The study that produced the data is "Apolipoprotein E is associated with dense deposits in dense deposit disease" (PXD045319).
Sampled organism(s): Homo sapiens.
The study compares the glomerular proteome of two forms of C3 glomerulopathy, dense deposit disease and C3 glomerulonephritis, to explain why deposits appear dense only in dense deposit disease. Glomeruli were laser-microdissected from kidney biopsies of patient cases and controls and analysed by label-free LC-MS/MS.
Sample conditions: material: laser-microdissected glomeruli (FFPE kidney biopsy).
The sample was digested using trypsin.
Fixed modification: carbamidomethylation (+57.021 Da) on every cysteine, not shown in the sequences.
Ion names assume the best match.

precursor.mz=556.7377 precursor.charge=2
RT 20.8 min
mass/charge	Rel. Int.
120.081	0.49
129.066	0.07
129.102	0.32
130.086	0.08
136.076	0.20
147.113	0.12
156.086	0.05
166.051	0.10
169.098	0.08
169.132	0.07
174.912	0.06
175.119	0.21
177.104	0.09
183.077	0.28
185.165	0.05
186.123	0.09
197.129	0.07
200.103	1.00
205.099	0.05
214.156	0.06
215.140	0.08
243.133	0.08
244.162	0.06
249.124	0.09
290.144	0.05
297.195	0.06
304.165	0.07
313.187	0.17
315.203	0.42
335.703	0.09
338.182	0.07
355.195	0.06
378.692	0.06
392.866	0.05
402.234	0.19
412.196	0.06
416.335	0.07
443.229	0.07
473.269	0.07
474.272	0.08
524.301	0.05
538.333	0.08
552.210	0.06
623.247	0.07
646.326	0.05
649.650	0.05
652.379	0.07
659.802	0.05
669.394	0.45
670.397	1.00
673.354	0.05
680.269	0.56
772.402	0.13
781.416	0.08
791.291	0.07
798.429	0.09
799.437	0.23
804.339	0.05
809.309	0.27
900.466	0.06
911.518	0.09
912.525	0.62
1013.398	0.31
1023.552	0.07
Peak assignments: no ion series assigned
Interpretation: unassigned